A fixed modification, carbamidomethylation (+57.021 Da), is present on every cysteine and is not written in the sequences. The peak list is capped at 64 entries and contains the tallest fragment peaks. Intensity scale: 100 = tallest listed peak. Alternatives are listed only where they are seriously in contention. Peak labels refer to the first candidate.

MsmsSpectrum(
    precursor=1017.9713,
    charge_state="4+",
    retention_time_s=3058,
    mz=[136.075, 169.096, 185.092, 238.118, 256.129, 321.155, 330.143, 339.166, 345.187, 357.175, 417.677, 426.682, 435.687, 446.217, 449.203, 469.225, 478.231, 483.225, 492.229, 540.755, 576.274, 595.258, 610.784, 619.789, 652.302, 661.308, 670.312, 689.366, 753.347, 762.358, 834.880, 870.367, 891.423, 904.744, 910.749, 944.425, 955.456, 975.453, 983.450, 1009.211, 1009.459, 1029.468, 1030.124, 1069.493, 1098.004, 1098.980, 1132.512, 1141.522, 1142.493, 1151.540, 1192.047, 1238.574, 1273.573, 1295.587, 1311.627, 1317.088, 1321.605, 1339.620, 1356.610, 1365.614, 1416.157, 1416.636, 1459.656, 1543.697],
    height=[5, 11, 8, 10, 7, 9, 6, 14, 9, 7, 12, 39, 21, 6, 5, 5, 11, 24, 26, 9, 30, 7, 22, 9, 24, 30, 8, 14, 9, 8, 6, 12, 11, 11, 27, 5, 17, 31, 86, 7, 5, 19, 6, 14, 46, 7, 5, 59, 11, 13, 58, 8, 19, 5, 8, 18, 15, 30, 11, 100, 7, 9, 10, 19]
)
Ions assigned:
ion	m/z
y(6)	689.37
y(6)^2	345.19
y(8) +SD	891.42
y(8)^2	446.22
y(18)^2	975.45
y(20)^2 +TS	1069.49
y(21)^2 +G	1098.00
y(22)^2 +S	1141.52
y(23)^2 +T	1192.05
y(24)^2 +Y	1273.57
y(25)^2 +S	1317.09
y(26)^2 +P	1365.61
y(26)^3	910.75
y(27)^3 +T	944.43
y(28)^2 +S	1459.66
y(30)^2 +PA	1543.70
y(30)^3	1029.47
b(5)	595.26
b(8) +SST	870.37
b(8)^2	435.69
b(9) +L	983.45
b(9)^2	492.23
b(10)^2 +P	540.76
b(11) +A	1151.54
b(11)^2	576.27
b(12) +S	1238.57
b(12)^2	619.79
b(13) +T	1339.62
b(13)^2	670.31
b(15)^2 +PS	762.36
y(22)-H2O^2	1132.51
y(26)-H2O^2	1356.61
b(8)-H2O^2	426.68
b(9)-H2O^2	483.23
b(12)-H2O^2	610.78
b(13)-H2O	1321.61
b(13)-H2O^2	661.31
b(15)-H2O^2	753.35
b(16)-H2O^2	834.88
a(9)	955.46
a(13)	1311.63
int. PA	169.10
int. PS	185.09
int. PAS-H2O	238.12
int. PAS	256.13
int. PAST	357.18
int. TPSY	449.20
Y immonium	136.08
Possible identities: {"(fo)-SRGEHSSTLPASTPSYTSGTSPTSLSSLEEDSDSSPSRR": "outside chance", "S(fo)RGEHSSTLPASTPSYTSGTSPTSLSSLEEDSDSSPSRR": "outside chance"}
Same sequence; the site is what is uncertain.
Neutral mass: 4067.856 Da

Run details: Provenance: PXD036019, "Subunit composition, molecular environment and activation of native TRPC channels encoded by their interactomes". The study covers Mus musculus and Rattus norvegicus. Sample details: material: brain plasma membrane-enriched fraction; genotype: TRPC1 knockout; treatment: affinity purification with anti-TRPC1 antibodies (1A+1B); extract: solubilised in ComplexioLyte CL-91. Digestion of the proteins employed trypsin.